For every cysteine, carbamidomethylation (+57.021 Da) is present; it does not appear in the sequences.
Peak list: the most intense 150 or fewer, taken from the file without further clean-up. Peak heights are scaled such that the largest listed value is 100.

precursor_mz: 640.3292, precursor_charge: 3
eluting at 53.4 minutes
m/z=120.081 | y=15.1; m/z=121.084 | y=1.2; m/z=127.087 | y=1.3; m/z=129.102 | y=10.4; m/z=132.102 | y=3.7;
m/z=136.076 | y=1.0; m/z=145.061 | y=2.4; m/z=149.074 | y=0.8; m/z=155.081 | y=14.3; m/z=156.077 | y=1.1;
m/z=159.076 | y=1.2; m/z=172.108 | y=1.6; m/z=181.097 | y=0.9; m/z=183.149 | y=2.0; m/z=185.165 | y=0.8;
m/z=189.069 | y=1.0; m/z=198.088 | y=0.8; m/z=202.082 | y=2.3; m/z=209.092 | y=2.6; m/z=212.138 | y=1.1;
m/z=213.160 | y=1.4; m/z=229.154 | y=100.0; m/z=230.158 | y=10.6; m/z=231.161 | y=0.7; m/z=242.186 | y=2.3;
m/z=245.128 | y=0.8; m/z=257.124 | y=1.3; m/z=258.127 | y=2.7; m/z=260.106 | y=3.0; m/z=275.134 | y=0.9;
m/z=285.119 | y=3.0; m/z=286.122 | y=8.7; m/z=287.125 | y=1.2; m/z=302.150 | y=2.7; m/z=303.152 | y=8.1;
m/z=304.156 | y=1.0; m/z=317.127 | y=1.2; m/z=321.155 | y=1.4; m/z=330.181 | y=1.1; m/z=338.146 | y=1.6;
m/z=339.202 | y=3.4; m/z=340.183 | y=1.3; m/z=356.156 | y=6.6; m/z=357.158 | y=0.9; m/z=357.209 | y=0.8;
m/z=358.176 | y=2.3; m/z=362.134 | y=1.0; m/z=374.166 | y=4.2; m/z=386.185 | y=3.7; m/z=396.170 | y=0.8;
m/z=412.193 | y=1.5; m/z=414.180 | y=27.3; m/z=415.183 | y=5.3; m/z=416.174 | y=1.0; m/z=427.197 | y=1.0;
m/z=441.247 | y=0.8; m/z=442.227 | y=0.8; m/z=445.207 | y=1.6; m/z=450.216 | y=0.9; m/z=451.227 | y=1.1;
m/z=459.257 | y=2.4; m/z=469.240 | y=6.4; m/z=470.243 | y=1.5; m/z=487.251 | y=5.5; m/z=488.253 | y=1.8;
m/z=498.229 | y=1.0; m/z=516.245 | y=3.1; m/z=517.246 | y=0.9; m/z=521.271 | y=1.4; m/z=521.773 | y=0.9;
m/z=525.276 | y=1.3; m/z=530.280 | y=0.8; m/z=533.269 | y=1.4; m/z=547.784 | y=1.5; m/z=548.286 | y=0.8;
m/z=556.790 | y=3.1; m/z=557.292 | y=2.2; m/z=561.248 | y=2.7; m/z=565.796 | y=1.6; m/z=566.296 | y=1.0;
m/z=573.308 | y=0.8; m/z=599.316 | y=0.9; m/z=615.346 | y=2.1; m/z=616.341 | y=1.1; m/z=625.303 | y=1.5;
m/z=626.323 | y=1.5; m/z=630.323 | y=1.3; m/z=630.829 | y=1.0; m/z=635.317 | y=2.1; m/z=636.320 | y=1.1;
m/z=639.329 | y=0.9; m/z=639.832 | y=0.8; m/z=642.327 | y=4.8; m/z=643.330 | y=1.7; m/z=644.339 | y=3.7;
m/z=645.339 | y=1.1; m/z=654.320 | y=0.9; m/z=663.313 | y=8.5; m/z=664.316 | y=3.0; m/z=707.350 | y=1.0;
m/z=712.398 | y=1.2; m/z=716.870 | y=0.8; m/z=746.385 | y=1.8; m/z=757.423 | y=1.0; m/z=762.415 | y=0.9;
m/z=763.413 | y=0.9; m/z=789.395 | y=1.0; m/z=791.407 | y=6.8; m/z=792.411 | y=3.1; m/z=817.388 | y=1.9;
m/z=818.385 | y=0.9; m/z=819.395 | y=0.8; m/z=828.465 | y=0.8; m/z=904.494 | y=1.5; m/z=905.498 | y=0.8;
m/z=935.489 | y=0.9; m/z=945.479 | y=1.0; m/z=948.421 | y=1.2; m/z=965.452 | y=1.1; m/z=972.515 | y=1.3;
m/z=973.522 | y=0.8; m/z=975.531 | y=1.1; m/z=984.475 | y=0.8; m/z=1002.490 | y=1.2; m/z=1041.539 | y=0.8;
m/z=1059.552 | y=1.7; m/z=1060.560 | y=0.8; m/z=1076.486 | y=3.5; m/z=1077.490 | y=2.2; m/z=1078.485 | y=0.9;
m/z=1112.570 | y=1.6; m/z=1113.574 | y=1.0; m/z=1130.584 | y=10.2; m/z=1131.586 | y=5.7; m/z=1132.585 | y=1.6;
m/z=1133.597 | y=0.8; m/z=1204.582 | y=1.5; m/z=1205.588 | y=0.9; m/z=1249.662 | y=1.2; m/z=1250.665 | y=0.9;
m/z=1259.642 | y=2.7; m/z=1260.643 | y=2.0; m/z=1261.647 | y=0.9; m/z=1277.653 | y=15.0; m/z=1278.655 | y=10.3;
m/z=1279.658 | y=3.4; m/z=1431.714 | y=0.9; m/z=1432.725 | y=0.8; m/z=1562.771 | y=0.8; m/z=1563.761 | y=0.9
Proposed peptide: SGGTALKPPYSAFPGMQPL
Reliability: 0.99
Lower-ranked matches: none
Explained intensity: 75%
Cleavages seen: 14 of 18
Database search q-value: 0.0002
Protein match: Protein PRRC2B (PRRC2B, Q5JSZ5)
Taxon: Homo sapiens
Neutral mass: 1917.966 Da
Fragment ions: 120.081 imm. F, 121.084 imm. F isotope, 127.087 int(PG-CO), 132.102 y1, 136.076 imm. Y, 145.061 b2, 155.081 int(PG), 159.076 int(GT), 189.069 int(GM), 202.082 b3, 229.154 y2, 230.158 y2 isotope, 231.161 y2 2nd isotope, 242.186 int(LK), 245.128 int(FP), 260.106 int(MQ), 285.119 b4-H2O, 286.122 int(PGM), 287.125 int(PGM) isotope, 302.150 int(FPG), 317.127 int(GMQ), 339.202 y3-H2O, 340.183 y3-NH3, 356.156 b5-H2O, 357.158 int(MQP), 357.209 y3, 358.176 int(PPY), 374.166 b5, 414.180 int(PGMQ), 415.183 int(PGMQ) isotope, 445.207 int(PPYS), 459.257 a6, 469.240 b6-H2O, 470.243 y4-H2O, 487.251 b6, 488.253 b6 isotope, 516.245 int(PPYSA), 517.246 int(PPYSA) isotope, 521.271 b11-H2O^2, 521.773 b11-H2O^2 isotope, 530.280 b11^2, 556.790 b12-H2O^2, 557.292 b12-H2O^2 isotope, 565.796 b12^2, 566.296 b12^2 isotope, 573.308 y16^3, 615.346 b7, 625.303 y6-NH3, 630.323 b13-H2O^2, 630.829 b13-H2O^2 isotope, 642.327 y6, 643.330 y6 isotope, 663.313 int(PPYSAF), 664.316 int(PPYSAF) isotope, 712.398 b8, 716.870 y13^2, 789.395 y7, 972.515 b10, 973.522 b10 isotope, 1041.539 b11-H2O, 1059.552 b11, 1060.560 b11 isotope, 1112.570 b12-H2O, 1113.574 b12-H2O isotope, 1130.584 b12, 1131.586 b12 isotope, 1132.585 b12 2nd isotope, 1133.597 b12 3rd isotope, 1249.662 a13, 1250.665 a13 isotope, 1259.642 b13-H2O, 1260.643 b13-H2O isotope, 1261.647 b13-H2O 2nd isotope, 1277.653 b13, 1278.655 b13 isotope, 1279.658 b13 2nd isotope, 1431.714 b15, 1432.725 b15 isotope, 1562.771 b16

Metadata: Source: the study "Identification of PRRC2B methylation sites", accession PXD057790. Species of origin: Homo sapiens. Conditions of this sample: strain: HEK 293T; extract: chymotrypsin digest. The digesting enzyme was chymotrypsin. Instrument: Q Exactive, HCD.